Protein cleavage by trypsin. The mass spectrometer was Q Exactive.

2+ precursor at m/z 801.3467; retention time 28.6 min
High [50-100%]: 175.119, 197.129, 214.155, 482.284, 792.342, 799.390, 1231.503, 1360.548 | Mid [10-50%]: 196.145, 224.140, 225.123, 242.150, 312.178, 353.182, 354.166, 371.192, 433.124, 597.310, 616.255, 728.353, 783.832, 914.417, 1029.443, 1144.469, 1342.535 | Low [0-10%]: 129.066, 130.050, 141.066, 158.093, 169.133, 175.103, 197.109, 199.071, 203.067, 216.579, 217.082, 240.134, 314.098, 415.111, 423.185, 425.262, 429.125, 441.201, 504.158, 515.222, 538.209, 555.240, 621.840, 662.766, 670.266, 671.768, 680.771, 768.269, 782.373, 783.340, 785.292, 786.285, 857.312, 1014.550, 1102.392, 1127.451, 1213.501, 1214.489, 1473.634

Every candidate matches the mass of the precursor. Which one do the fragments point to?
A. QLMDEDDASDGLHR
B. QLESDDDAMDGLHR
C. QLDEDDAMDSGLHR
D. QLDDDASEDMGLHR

B, QLESDDDAMDGLHR.

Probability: 0.99
Matched peaks: 482.284 -> y4, 792.342 -> prec-H2O^2, 214.155 -> a2, 1231.503 -> y11, 1360.548 -> y12, 175.119 -> y1, 799.390 -> y7, 1029.443 -> y9, 914.417 -> y8, 728.353 -> y6, 597.310 -> y5, 225.123 -> b2-NH3, 1144.469 -> y10, 242.150 -> b2, 312.178 -> y2, 224.140 -> b2-H2O, 354.166 -> b3-NH3, 371.192 -> b3, 1342.535 -> y12-H2O, 353.182 -> b3-H2O, 433.124 -> internal-SDDD, 616.255 -> y11^2, 671.768 -> y12-H2O^2, 555.240 -> b5-H2O, 425.262 -> y3, 670.266 -> b6-H2O, 1102.392 -> b10-H2O, 785.292 -> b7-H2O, 857.312 -> b8-NH3, 199.071 -> internal-ES-H2O, 1214.489 -> y11-NH3, 158.093 -> y1-NH3, 441.201 -> b4-NH3, 786.285 -> b7-NH3, 680.771 -> y12^2, 1213.501 -> y11-H2O, 217.082 -> internal-ES, 515.222 -> y9^2, 203.067 -> internal-SD, 1473.634 -> y13, 1127.451 -> y10-NH3